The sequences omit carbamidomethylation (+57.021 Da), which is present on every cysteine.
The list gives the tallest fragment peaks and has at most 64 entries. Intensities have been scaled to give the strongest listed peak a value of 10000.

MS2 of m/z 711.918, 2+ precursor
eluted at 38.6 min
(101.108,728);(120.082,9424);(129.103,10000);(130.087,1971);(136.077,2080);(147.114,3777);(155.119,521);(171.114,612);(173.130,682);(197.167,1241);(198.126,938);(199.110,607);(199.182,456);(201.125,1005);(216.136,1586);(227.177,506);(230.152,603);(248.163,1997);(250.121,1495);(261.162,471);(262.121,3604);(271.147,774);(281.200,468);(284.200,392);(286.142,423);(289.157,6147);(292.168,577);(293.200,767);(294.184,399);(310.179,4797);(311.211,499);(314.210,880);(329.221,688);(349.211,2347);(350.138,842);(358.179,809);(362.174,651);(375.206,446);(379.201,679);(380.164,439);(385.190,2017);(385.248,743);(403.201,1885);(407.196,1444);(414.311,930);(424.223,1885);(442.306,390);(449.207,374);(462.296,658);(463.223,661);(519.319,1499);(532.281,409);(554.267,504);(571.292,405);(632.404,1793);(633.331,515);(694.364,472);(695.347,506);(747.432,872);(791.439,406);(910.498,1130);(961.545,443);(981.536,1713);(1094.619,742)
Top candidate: KSLLAYDLGLTTK
Match probability: 99%
Other contenders: none in contention
Modified residues: none
Elemental formula: C65H111N15O20
Intensity explained: 48%
Taxon: Homo sapiens
Stretches of unproven order: K1-S2
Peak annotations: 101.108 a1, 129.103 y1-H2O, 130.087 y1-NH3, 136.077 Imm-Y, 147.114 y1, 198.126 b2-H2O, 199.110 b2-NH3, 216.136 b2, 230.152 y2-H2O, 248.163 y2, 284.200 internal LGL, 286.142 internal DLG, 311.211 b3-H2O, 314.210 internal SLL, 329.221 b3, 349.211 y3, 350.138 internal AYD, 385.248 internal SLLA, 414.311 a4, 442.306 b4, 449.207 internal YDLG, 462.296 y4, 463.223 internal LAYD, 519.319 y5, 632.404 y6, 747.432 y7, 791.439 b7, 910.498 y8, 961.545 b9, 981.536 y9, 1094.619 y10

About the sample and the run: Taxon: Homo sapiens. The sample: clinical group: histologically normal; time: adult; material: B cells; extract: basic reversed-phase peptide fractionation; method: basic reversed-phase fractionation, LTQ Orbitrap Velos; fraction: 13. Fragmentation used: HCD.